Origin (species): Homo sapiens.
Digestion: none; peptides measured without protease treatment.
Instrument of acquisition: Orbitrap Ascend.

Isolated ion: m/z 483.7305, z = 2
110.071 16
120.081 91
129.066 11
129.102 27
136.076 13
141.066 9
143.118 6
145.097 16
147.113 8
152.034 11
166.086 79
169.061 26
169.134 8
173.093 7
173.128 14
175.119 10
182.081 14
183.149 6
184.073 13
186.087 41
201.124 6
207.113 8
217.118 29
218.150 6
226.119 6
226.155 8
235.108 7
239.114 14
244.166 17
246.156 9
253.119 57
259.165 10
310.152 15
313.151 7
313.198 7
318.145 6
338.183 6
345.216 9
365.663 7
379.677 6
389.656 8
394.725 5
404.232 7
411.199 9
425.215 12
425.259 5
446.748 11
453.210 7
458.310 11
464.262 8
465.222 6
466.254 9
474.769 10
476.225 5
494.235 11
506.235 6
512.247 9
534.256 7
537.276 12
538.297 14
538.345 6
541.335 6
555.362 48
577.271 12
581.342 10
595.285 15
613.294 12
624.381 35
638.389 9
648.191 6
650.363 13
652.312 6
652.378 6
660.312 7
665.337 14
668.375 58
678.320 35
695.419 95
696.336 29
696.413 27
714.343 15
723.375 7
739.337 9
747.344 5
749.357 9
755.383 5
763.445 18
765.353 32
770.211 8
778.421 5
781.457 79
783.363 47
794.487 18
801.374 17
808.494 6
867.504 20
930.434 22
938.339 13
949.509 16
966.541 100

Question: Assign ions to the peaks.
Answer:
166.09	y1
253.12	y2
173.09	b2
310.15	b3
411.20	b4
512.25	b5
613.29	b6
714.34	b7
801.37	b8
235.11	y2-H2O
494.24	b5-H2O
595.29	b6-H2O
696.34	b7-H2O
783.36	b8-H2O
145.10	a2
110.07	Imm-H
120.08	Imm-F

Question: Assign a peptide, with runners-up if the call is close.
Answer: TAHTTTTSF (confidence 99%)
Likely co-fragmented peptide: GQLSVHTPK (2+), giving y1 147.11, b2 186.09, y2 244.17, y3 345.22, y5 581.34, y6 668.38, b7 723.38, y7 781.46